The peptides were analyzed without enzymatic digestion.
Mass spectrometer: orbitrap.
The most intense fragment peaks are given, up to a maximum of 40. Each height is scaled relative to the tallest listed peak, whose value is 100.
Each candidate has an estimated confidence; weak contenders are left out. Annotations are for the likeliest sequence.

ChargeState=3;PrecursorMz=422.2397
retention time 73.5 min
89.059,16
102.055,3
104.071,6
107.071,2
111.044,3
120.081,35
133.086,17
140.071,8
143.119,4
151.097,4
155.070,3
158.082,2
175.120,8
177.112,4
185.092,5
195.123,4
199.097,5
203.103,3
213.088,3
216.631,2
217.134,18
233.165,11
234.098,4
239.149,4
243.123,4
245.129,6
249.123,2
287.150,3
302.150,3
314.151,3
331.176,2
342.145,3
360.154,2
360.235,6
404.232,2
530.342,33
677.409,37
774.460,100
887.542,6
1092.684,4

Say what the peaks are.
175.120 [y1]; 360.235 [y3]; 530.342 [y5]; 677.409 [y6]; 774.460 [y7]; 887.542 [y8]; 213.088 [b2-H2O]; 360.154 [b3-H2O]; 102.055 [a1]; 203.103 [a2]; 217.134 [int PF-CO]; 245.129 [int PF]; 249.123 [int TF]; 302.150 [int PFG]; 120.081 [imm(F)]

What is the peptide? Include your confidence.
ETFIPFGIGKR (confidence 99%)